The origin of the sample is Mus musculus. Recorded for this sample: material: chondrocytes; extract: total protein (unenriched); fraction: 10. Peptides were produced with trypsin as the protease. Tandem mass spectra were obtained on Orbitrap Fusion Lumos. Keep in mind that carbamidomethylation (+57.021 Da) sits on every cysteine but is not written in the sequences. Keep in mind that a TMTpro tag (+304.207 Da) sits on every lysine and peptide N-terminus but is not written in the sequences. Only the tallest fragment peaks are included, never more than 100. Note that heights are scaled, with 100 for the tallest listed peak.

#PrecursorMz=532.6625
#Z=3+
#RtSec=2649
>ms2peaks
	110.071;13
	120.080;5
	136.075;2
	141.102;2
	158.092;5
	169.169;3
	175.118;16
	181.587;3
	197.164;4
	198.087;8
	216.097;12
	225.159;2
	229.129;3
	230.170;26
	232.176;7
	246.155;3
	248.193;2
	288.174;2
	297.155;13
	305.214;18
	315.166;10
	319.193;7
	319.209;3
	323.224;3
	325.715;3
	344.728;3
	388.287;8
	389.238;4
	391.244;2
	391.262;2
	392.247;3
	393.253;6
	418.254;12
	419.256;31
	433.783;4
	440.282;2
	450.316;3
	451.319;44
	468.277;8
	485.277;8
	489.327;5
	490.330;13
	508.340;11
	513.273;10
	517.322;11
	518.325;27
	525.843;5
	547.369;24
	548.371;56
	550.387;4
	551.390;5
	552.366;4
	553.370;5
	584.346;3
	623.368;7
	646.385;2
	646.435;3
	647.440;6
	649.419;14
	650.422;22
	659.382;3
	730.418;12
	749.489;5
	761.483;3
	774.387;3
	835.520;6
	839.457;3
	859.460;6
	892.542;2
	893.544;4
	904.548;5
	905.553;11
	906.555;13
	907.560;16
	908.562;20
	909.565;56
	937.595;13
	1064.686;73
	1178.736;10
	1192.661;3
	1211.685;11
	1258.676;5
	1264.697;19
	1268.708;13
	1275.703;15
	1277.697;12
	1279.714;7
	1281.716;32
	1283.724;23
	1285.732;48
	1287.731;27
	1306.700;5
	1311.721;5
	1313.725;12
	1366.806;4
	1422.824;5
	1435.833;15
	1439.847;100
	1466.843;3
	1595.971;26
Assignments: 175.12 (y1 +R), 246.16 (y2 +A), 659.38 (y6), 730.42 (y7 +A), 859.46 (y8 +E), 433.78 (b2^2 +KE), 937.60 (b3 +A), 525.84 (b4^2 +I), 1178.74 (b5 +Q), 158.09 (y1-17), 229.13 (y2-17), 1595.97 (precursor), 305.21 (intact tag)
Likeliest peptide: KEAIQATAR (probable)
Precursor mass error: +0.3 ppm | Backbone bonds with an ion: 7 of 8 | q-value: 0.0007